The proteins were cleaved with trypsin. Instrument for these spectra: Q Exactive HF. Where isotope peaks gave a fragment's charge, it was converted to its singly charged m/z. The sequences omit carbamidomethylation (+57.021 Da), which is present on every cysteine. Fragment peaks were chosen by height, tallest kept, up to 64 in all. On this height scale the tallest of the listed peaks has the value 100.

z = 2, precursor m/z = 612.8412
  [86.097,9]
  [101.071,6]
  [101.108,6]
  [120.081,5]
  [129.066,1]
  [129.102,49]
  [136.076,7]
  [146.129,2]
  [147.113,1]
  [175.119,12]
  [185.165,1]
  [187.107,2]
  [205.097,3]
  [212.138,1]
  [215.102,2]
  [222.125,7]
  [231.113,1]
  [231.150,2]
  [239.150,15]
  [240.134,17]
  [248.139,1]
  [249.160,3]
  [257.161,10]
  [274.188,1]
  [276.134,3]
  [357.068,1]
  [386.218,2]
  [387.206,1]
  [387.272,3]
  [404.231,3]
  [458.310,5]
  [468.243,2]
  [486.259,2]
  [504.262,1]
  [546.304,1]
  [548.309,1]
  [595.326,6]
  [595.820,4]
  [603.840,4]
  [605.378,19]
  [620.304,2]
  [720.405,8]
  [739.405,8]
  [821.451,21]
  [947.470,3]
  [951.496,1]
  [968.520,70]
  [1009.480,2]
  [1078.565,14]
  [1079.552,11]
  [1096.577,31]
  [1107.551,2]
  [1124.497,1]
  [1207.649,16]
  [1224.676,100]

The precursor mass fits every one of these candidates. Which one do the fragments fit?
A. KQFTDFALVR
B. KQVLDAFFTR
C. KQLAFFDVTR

A.

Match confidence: 99%
Fragment matches: 1224.676 is p | 968.520 is y8 | 1096.577 is y9 | 821.451 is y7 | 605.378 is y5 | 240.134 is b2-17 | 239.150 is b2-18 | 1078.565 is y9-18 | 175.119 is y1 | 1079.552 is y9-17 | 257.161 is b2 | 86.097 is Imm-L/I | 720.405 is y6 | 101.071 is Imm-Q | 101.108 is a1 | 458.310 is y4 | 120.081 is Imm-F | 603.840 is p-18^2 | 387.272 is y3 | 404.231 is b3 | 276.134 is int. QF | 386.218 is b3-18 | 620.304 is b5 | 951.496 is b8 | 387.206 is b3-17 | 274.188 is y2 | 248.139 is int. QF-28